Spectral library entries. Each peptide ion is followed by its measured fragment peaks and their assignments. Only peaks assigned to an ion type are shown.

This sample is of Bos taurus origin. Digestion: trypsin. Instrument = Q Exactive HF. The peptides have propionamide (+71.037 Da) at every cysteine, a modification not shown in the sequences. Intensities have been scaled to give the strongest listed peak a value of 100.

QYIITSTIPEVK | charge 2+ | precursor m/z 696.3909
mz: 101.071, int: 34 <a1>
mz: 102.055, int: 10 <imm. E>
mz: 129.102, int: 51 <y1-H2O>
mz: 130.086, int: 13 <y1-NH3>
mz: 136.076, int: 31 <imm. Y>
mz: 147.113, int: 22 <y1>
mz: 187.145, int: 14 <IT-CO internal>
mz: 199.180, int: 39 <II-CO internal>
mz: 215.139, int: 12 <IT internal>
mz: 227.102, int: 23 <PE internal>
mz: 227.176, int: 16 <II internal>
mz: 246.181, int: 21 <y2>
mz: 264.135, int: 49 <a2>
mz: 274.117, int: 29 <b2-H2O>
mz: 292.129, int: 36 <b2>
mz: 326.171, int: 14 <PEV internal>
mz: 387.203, int: 23 <b3-H2O>
mz: 388.187, int: 12 <b3-NH3>
mz: 405.211, int: 29 <b3>
mz: 472.276, int: 100 <y4>
mz: 687.390, int: 23 <precursor-H2O++>
mz: 773.439, int: 20 <y7>
mz: 874.484, int: 57 <y8>
mz: 987.568, int: 38 <y9>
mz: 1100.641, int: 21 <y10>
How sure: 0.99